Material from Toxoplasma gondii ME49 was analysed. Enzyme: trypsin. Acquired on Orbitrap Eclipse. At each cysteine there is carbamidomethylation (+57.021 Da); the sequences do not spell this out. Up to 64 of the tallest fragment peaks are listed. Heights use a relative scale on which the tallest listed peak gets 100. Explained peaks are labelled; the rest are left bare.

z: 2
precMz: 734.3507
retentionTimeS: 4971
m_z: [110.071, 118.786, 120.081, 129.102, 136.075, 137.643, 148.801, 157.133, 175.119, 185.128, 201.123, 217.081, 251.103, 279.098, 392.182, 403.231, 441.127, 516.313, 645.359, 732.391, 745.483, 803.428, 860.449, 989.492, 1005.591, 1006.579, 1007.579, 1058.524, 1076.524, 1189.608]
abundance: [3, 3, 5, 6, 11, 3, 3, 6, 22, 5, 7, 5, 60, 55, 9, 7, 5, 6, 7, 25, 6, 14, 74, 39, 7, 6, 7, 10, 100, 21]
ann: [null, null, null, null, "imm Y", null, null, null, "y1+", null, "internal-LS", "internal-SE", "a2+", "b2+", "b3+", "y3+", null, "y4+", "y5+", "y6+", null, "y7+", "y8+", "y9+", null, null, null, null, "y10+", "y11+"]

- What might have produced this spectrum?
  DYLSEGASEILDR
Confidence: 99%
Not ruled out: -

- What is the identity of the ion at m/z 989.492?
  The peak at m/z 989.492 is y9+: the last 9 residues (EGASEILDR), charge 1+.